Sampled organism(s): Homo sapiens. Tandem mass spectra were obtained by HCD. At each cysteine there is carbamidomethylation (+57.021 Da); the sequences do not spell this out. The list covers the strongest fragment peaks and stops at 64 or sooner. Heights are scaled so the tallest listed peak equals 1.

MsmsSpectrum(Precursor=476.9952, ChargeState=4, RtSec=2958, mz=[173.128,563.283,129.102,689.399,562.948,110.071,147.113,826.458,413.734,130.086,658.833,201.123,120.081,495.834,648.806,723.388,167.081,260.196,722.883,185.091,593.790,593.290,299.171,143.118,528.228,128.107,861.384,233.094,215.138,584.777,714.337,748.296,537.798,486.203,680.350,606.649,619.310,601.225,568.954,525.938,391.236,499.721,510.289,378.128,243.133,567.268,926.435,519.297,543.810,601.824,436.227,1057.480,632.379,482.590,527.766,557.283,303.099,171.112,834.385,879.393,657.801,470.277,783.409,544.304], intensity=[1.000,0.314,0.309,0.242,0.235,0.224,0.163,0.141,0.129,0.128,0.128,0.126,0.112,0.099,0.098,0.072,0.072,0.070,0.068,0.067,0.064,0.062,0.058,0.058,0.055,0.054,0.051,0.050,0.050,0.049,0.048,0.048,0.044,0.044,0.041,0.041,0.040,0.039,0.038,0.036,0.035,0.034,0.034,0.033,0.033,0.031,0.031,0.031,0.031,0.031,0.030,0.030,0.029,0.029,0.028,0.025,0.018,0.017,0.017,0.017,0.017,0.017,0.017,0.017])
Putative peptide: SLEMKDDFLHGLQMLK - confident
Modifications: none | Theoretical neutral mass: 1903.9536 Da | Explained intensity: 64% | Neutral mass: 1903.952 Da | Order taken from the database: none
Ions assigned:
* 147.113 = y1 +K
* 260.196 = y2 +L
* 391.236 = y3 +M
* 519.297 = y4 +Q
* 632.379 = y5 +L
* 689.399 = y6 +G
* 826.458 = y7 +H
* 413.734 = y7 2+
* 470.277 = y8 2+ +L
* 543.810 = y9 2+ +F
* 658.833 = y11 2+ +DD
* 722.883 = y12 2+ +K
* 525.938 = y13 3+ +M
* 568.954 = y14 3+ +E
* 606.649 = y15 3+ +L
* 201.123 = b2 +SL
* 129.102 = y1-H2O
* 130.086 = y1-NH3
* 173.128 = a2
* 143.118 = GL-CO internal
* 171.112 = GL internal
* 215.138 = LE-CO internal
* 243.133 = LE internal
* 299.171 = GLQ internal
* 378.128 = DDF internal
* 436.227 = HGLQ internal
* 110.071 = H immonium
* 120.081 = F immonium
* 723.388 = y12 2+ 13C